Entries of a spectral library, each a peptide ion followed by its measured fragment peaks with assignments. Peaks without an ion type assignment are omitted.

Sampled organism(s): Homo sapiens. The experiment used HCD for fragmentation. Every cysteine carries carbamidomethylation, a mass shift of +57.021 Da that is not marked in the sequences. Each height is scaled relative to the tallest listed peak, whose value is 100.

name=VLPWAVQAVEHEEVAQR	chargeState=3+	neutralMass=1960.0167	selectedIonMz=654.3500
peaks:
110.072 ... 8 imm H
159.092 ... 10 imm W
175.120 ... 14 y1
183.150 ... 6 int. LP-28
185.166 ... 44 a2
211.145 ... 7 int. LP
213.160 ... 15 b2
256.145 ... 42 int. PW-28
258.124 ... 6 int. WA
284.140 ... 50 int. PW
299.172 ... 13 int. AVQ
355.177 ... 35 int. PWA
370.209 ... 11 int. AVQA
374.217 ... 11 y3
434.720 ... 15 y7^2
454.246 ... 13 int. PWAV
473.285 ... 10 y4
583.631 ... 85 y15^3
602.327 ... 19 y5
639.314 ... 12 y11-18^2
639.813 ... 28 y11-17^2
648.318 ... 14 y11^2
697.857 ... 31 y12^2
731.370 ... 27 y6
733.375 ... 100 y13^2
826.416 ... 45 y14^2
868.428 ... 29 y7
874.942 ... 41 y15^2
997.472 ... 33 y8
1096.543 ... 22 y9
1167.578 ... 25 y10
1295.638 ... 15 y11
Posterior probability: 0.99

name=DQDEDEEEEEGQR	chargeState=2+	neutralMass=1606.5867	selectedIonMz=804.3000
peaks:
175.119 ... 22 y1
216.098 ... 8 a2
217.082 ... 6 int. DE-28
226.083 ... 20 b2-18
227.067 ... 42 b2-17
244.093 ... 90 b2
245.077 ... 22 int. DE
259.094 ... 3 int. EE
303.178 ... 8 y2
341.109 ... 5 b3-18
342.094 ... 30 b3-17
355.124 ... 4 int. QDE-18
356.109 ... 9 int. EDE-18
359.120 ... 57 b3
360.199 ... 61 y3
373.135 ... 5 int. QDE
374.120 ... 7 int. EDE
388.135 ... 4 int. EEE
460.167 ... 6 a4
470.153 ... 8 b4-18
471.135 ... 19 b4-17
471.230 ... 4 y4-18
488.163 ... 15 b4
489.242 ... 50 y4
585.183 ... 8 b5-18
586.164 ... 9 b5-17
600.274 ... 6 y5-18
603.189 ... 10 b5
618.285 ... 60 y5
714.221 ... 6 b6-18
732.228 ... 7 b6
747.328 ... 75 y6
858.362 ... 16 y7-18
876.370 ... 83 y7
987.406 ... 18 y8-18
1005.412 ... 63 y8
1103.423 ... 8 y9-17
1120.441 ... 100 y9
1231.470 ... 12 y10-18
1249.481 ... 47 y10
1346.507 ... 12 y11-18
1347.492 ... 10 y11-17
1364.511 ... 98 y11
Posterior probability: 0.99

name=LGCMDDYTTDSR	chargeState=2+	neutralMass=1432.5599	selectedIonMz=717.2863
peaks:
104.053 ... 8 imm M
133.043 ... 91 imm C(cam)
136.075 ... 9 imm Y
143.117 ... 14 a2
158.092 ... 6 y1-17
171.112 ... 20 b2
175.119 ... 29 y1
190.064 ... 3 int. GC-28
218.059 ... 24 int. GC
262.150 ... 100 y2
264.082 ... 15 int. CM-28
292.077 ... 10 int. CM
303.148 ... 9 a3
331.143 ... 59 b3
362.099 ... 3 int. MDD
377.176 ... 8 y3
407.105 ... 12 int. CMD
478.227 ... 13 y4
579.274 ... 38 y5
742.333 ... 45 y6
857.361 ... 39 y7
954.371 ... 6 y8-18
972.388 ... 69 y8
1103.424 ... 46 y9
1263.457 ... 7 y10
1320.490 ... 17 y11
Posterior probability: 0.99

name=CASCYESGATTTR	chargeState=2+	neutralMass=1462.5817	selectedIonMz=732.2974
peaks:
133.043 ... 34 a1
136.075 ... 12 imm Y
141.065 ... 27 int. AS-18
159.076 ... 2 int. AS
175.119 ... 15 y1
204.079 ... 100 a2
232.074 ... 69 b2
248.070 ... 12 int. SC
276.166 ... 10 y2
293.113 ... 3 int. YE
296.107 ... 6 int. CY-28
301.094 ... 20 b3-18
319.106 ... 44 b3
324.101 ... 3 int. CY
377.215 ... 8 y3
411.133 ... 2 int. SCY
451.144 ... 3 a4
453.146 ... 7 int. CYE
461.127 ... 10 b4-18
478.262 ... 14 y4
479.140 ... 3 b4
549.301 ... 9 y5
606.318 ... 35 y6
675.347 ... 6 y7-18
693.351 ... 76 y7
804.388 ... 6 y8-18
822.392 ... 65 y8
985.454 ... 63 y9
1128.456 ... 3 y10-17
1145.482 ... 31 y10
1214.506 ... 8 y11-18
1232.517 ... 68 y11
1303.549 ... 3 y12
Posterior probability: 0.99